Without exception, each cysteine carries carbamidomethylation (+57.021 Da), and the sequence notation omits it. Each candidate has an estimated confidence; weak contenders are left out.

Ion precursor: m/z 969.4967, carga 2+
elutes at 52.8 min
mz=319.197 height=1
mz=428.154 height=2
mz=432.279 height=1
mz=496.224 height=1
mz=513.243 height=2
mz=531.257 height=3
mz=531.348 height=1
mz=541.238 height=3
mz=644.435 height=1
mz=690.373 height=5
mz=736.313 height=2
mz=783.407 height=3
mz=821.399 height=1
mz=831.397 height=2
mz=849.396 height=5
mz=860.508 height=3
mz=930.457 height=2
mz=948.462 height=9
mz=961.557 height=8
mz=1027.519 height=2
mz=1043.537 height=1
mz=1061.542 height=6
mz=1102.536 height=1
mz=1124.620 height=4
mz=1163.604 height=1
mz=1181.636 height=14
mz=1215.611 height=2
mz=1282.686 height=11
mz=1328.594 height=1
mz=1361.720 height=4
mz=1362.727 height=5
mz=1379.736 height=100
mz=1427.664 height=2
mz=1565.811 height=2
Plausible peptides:
1. LDGSWPTGYTSELVITAK: very strong
Modified residues: none; Formula: C88H136N20O29; Monoisotopic mass: 1936.9782 Da; Explained intensity: 78%; Bond coverage: 11 of 17; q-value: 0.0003; From protein: Endoglucanase (cel, A0AAI9EL30); Location: 455-472; Organism: Clavibacter nebraskensis; Measured neutral mass: 1936.979 Da; Stretches of unproven order: L1-S4, S11-E12, T16-K18
Peak annotations: 1379.736 = y13 | 1181.636 = y11 | 1282.686 = y12 | 961.557 = y9 | 690.373 = y13++ | 1362.727 = y13-NH3 | 1124.620 = y10 | 1361.720 = y13-H2O | 783.407 = y14++ | 860.508 = y8 | 541.238 = b5-H2O | 1565.811 = y14 | 432.279 = y4 | 644.435 = y6 | 531.348 = y5 | 319.197 = y3

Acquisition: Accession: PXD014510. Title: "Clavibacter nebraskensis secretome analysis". Taxonomy: Clavibacter nebraskensis NCPPB 2581. Experimental condition: material: bacterial secretome; strain: DOAB232 (weakly aggressive); medium: tomato xylem sap (non-host). Digestion enzyme: trypsin. The experiment used Q Exactive as its mass spectrometer.